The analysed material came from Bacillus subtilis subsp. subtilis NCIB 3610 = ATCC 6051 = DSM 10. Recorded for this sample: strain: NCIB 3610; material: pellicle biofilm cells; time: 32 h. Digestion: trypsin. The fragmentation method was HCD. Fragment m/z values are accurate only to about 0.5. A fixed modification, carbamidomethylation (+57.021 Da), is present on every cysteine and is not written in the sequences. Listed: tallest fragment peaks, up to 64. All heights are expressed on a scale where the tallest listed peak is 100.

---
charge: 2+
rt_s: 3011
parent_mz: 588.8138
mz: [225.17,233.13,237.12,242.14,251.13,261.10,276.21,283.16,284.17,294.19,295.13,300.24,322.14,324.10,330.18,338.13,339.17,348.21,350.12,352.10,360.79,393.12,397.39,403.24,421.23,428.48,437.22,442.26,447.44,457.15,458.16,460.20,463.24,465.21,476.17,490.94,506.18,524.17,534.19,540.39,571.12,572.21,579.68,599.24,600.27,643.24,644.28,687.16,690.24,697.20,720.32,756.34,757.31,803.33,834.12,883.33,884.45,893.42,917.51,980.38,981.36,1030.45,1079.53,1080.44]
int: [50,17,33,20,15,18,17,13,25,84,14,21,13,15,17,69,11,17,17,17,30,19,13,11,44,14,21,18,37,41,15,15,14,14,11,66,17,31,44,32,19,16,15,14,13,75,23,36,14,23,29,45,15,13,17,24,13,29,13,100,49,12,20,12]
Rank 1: PVSHIWYFK, firm
Elemental formula: C60H81N13O12; Monoisotopic mass: 1175.6128 Da; Error: +0.2 ppm; Bond coverage: 8 of 8; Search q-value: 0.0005; Organism: Bacillus subtilis; Neutral mass: 1175.613 Da; Specificity: one end was not made by the enzyme
Fragment ions: y2 (294.19), y3 (457.15), y4 (643.24), y4²⁺ (322.14), y5 (756.34), y6 (893.42), y6²⁺ (447.44), y7 (980.38), y7²⁺ (490.94), y8 (1079.53), y8²⁺ (540.39), b3 (284.17), b4 (421.23), b5 (534.19), b6 (720.32), b7 (883.33), b8 (1030.45), y2-H2O (276.21), b4-H2O (403.24), precursor-H2O²⁺ (579.68), y3 13C (458.16), y4 13C (644.28), y5 13C (757.31), b7 13C (884.45), y7 13C (981.36), y8 13C (1080.44)